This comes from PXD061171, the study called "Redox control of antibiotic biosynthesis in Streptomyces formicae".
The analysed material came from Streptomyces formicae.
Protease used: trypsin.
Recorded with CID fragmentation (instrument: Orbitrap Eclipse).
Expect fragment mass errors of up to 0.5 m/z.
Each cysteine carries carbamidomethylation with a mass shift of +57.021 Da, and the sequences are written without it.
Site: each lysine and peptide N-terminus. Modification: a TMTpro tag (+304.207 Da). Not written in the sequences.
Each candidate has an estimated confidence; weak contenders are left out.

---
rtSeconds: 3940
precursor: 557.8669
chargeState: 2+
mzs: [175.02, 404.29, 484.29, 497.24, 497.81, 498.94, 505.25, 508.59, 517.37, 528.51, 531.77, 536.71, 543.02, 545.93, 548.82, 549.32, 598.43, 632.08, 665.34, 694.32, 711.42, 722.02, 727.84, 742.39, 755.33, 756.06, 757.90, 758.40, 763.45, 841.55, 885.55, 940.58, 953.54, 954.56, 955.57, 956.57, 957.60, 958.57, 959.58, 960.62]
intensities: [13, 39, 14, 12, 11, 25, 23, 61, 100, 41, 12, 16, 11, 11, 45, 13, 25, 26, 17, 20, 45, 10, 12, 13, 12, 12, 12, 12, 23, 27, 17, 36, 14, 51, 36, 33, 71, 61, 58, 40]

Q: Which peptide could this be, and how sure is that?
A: VLPAGVVR
Estimated confidence: very strong, 99%
Alternatives: none

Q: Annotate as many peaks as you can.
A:
175.02 y1
598.43 y6
711.42 y7
404.29 b1
517.37 b2
742.39 b5
841.55 b6
940.58 b7
484.29 y5-NH3
548.82 precursor-H2O 2+

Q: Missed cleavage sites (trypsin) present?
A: Missed sites: 0.